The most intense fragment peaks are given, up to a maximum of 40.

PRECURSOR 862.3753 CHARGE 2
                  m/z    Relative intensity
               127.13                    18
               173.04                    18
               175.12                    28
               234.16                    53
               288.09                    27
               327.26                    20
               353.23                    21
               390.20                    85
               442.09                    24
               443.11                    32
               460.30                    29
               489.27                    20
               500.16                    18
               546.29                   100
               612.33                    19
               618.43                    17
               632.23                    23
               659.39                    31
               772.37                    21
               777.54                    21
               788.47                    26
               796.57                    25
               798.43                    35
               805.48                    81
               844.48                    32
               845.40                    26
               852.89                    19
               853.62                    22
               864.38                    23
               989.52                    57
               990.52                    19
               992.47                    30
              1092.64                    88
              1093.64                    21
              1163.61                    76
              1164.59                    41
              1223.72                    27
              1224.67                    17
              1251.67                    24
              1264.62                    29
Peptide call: GDN[+0.9840]GDTACSNEIGVGVSK (secure)
PTMs: deamidation on N3
Molecular formula: C67H110N20O31S
Precursor mass error: -0.4 ppm
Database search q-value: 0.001
Source protein: Fibrillin-1 (Fbn1, Q61554)
Organism: Mus musculus
Precursor neutral mass: 1722.736 Da
Order not shown by the fragments: G1-D2, G4-D5, S9-N10, G15-V16, S17-K18
Assigned peaks:
173.04,b2
234.16,y2
288.09,b3
390.20,y4
442.09,b5-H2O
443.11,b5-NH3
460.30,b5
489.27,y5
546.29,y6
632.23,b7
659.39,y7
788.47,y8
853.62,p-H2O++
989.52,y10
990.52,y10 isotope
1092.64,y11
1093.64,y11 isotope
1163.61,y12
1164.59,y12 isotope
1264.62,y13

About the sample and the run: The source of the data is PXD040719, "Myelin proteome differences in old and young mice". Source organism: Mus musculus. Peptides were produced with trypsin as the protease. How were the spectra acquired? On Orbitrap Fusion Lumos, using HCD. Fragment m/z values are accurate only to about 0.5.